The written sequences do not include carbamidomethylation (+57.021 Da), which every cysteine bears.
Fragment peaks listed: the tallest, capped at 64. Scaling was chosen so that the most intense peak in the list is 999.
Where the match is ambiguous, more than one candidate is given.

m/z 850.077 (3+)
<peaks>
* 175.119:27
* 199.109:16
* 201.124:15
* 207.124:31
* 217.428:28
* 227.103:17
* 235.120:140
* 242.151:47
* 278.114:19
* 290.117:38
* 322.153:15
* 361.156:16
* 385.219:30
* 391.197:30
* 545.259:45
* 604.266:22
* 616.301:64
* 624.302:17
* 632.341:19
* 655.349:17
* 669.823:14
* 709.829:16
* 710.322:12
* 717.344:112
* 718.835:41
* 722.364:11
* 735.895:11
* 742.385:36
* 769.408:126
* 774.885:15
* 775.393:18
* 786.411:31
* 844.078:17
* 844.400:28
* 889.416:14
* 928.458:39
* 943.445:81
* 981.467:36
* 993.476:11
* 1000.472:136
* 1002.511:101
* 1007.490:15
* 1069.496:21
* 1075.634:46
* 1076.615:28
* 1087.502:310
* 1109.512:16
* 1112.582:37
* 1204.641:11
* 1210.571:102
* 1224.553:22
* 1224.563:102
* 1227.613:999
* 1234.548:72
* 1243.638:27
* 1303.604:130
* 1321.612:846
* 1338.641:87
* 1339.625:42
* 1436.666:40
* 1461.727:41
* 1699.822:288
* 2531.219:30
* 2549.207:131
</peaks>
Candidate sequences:
  RIDAAQSWLADPHSGPEGEENIR | 99%
Modifications: none
Formula: C108H166N34O38
Calculated mass: 2547.2102 Da
Matched intensity: 66%
Backbone bonds with an ion: 12 of 22
Precursor neutral mass: 2547.209 Da
Order taken from the database: R1-D3, A4-Q6, L9-A10, P16-E17, G18-I22
Assignments: 175.12: y1 | 717.34: y6 | 943.45: y8 | 1000.47: y9 | 1087.50: y10 | 1224.56: y11 | 1321.61: y12 | 385.22: b3 | 655.35: b6 | 742.39: b7 | 928.46: b8 | 1112.58: b10 | 1227.61: b11 | 1461.73: b13 | 774.89: b14²⁺ | 322.15: y5-NH3²⁺ | 1069.50: y10-H2O | 604.27: y11-NH3²⁺ | 1303.60: y12-H2O | 722.36: b13-H2O²⁺ | 844.08: precursor-H2O³⁺ | 844.40: precursor-NH3³⁺ | 199.11: int PE-CO | 207.12: int PH-CO | 227.10: int PE | 235.12: int PH | 775.39: b14²⁺ iso1

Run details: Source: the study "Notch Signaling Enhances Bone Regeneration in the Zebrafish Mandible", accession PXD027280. The sample was prepared from Danio rerio. The peptides result from digestion with trypsin. MS/MS acquired on Q Exactive HF. Note that fragments of known charge are reported as if singly charged.